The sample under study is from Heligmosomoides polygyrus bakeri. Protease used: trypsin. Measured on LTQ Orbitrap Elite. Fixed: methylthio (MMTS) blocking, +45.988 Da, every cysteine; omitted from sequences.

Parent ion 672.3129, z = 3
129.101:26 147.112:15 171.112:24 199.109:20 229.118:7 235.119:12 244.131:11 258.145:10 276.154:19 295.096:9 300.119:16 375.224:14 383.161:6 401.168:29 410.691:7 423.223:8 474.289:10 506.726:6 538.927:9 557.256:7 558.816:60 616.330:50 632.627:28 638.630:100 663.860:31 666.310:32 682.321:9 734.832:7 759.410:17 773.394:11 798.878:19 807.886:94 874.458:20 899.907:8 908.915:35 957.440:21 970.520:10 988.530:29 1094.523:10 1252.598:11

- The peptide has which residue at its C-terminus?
  K, that is, lysine.

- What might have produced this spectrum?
  TPSDPHQGTGYTVNHFEK, 0.99

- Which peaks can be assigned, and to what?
    638.630 y17(3+)
  807.886 y14(2+)
  908.915 y16(2+)
  666.310 precursor-18(3+)
  401.168 b4
  129.101 y1-18
  171.112 a2
  957.440 y17(2+)
  199.109 b2
  276.154 y2
  798.878 y14-18(2+)
  300.119 internal PSD
  147.112 y1
  235.119 internal PH
  1252.598 y11
  773.394 y6
  1094.523 y9
  258.145 a3
  682.321 y12-17(2+)
  899.907 y16-18(2+)
  423.223 y3
  383.161 b4-18